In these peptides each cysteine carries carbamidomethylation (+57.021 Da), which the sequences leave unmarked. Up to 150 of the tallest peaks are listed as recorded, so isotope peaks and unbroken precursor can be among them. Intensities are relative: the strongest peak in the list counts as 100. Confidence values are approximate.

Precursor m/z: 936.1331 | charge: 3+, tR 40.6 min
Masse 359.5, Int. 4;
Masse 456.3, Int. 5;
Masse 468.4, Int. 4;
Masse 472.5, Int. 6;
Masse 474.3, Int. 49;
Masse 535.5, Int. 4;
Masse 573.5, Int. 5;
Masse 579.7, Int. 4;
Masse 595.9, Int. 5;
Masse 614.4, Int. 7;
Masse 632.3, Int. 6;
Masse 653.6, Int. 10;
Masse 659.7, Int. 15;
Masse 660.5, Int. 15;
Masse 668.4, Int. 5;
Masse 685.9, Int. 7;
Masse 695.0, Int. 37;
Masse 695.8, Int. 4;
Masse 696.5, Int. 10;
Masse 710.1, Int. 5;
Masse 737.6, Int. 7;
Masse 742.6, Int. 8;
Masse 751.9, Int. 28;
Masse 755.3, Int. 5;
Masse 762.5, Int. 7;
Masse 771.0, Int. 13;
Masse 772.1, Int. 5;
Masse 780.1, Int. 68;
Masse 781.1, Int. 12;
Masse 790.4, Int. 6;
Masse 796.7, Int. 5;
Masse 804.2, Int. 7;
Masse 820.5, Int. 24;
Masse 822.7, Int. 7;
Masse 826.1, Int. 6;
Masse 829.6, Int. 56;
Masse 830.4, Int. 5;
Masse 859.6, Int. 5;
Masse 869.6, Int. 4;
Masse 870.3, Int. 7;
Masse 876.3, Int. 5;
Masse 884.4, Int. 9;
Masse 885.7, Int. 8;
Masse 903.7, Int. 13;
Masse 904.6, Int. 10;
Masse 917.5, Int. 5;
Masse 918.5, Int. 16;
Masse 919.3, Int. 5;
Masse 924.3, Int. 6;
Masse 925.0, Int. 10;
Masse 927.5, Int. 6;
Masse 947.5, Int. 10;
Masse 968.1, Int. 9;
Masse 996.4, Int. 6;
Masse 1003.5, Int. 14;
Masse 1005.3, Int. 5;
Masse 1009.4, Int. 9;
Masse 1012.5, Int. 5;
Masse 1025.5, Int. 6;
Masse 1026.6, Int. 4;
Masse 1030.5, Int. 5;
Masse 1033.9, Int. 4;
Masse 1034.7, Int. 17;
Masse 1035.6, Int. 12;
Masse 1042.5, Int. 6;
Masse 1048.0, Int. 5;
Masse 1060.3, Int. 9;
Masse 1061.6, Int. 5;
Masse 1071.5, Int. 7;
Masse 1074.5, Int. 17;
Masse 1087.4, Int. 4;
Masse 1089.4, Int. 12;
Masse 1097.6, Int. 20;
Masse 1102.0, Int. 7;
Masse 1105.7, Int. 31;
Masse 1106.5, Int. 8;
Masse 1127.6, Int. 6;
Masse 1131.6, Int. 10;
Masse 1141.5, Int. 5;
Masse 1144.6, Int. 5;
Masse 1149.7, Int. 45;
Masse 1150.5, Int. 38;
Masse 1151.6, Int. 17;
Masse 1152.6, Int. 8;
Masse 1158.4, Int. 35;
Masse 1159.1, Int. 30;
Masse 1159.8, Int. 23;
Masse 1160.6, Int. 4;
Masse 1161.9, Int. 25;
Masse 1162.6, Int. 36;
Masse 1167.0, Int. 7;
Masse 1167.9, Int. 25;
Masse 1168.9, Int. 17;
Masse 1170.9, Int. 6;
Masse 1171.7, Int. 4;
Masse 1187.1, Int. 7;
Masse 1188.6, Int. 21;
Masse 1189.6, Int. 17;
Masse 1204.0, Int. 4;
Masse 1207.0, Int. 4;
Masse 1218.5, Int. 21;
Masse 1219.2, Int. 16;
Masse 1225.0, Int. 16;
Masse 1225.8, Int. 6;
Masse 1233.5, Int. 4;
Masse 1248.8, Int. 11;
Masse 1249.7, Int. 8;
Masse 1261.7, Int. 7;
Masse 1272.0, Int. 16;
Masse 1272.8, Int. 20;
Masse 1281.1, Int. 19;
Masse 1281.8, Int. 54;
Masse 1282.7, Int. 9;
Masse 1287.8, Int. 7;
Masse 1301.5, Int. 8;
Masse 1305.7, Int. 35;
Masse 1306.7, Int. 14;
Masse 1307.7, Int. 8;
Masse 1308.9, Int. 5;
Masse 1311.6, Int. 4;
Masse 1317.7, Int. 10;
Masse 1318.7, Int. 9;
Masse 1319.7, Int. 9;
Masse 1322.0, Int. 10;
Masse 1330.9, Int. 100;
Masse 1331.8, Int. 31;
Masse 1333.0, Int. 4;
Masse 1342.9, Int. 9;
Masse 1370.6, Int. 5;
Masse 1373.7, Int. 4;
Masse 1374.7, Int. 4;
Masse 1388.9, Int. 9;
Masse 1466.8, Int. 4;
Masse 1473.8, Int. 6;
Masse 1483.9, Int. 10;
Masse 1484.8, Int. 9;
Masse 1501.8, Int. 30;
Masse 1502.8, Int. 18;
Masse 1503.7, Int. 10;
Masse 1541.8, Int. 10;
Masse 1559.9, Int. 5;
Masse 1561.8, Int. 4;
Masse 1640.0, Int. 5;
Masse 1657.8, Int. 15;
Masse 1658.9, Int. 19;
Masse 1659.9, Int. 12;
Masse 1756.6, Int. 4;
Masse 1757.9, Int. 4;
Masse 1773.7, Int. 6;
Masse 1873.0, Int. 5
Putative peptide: ALTSVCGTIDAVEALGVDVDCSVDIVK
Conf.: low, 60%
Competing matches: ALTSVCGTIDAVEALGVDVDCSVEVVK (very low, 35%)
More than one sequence is compatible with the scan.
Neutral mass: 2805.377 Da
Matched peaks (first sequence): 456.3 (y4-H2O), 474.3 (y4), 573.5 (y5), 614.4 (b6-H2O), 632.3 (b6), 653.6 (y12(2+)), 659.7 (b13(2+)), 660.5 (y6), 695.0 (b14(2+)), 710.1 (y13(2+)), 742.6 (b15-H2O(2+)), 771.0 (b16-H2O(2+)), 780.1 (b16(2+)), 790.4 (b8), 820.5 (y7), 829.6 (b17(2+)), 859.6 (y16(2+)), 917.5 (y8-H2O), 918.5 (y8-NH3), 1009.4 (y19(2+)), 1034.7 (y9), 1035.6 (y9+i), 1071.5 (b11-H2O), 1089.4 (b11), 1131.6 (y10-H2O), 1149.7 (y10), 1150.5 (y10+i), 1158.4 (b23-H2O(2+)), 1188.6 (b12), 1189.6 (b12+i), 1248.8 (y11), 1249.7 (y11+i), 1281.1 (b25(2+)), 1305.7 (y12), 1306.7 (y12+i), 1311.6 (y25(2+)), 1317.7 (b13), 1318.7 (b13+i), 1330.9 (b26(2+)), 1501.8 (b15), 1502.8 (b15+i), 1657.8 (b17), 1658.9 (b17+i)

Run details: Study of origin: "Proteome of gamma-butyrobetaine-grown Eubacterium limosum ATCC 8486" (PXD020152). Source organism: Eubacterium limosum. Sample details: strain: ATCC 8486; genome: CP019962.1; material: cells; treatment: gamma-butyrobetaine as growth substrate; dose: 50 mM; medium: defined anaerobic low salt medium. The digestion used trypsin. The instrument used was Orbitrap Fusion. Fragments were measured at unit resolution, so match them within 0.5 m/z.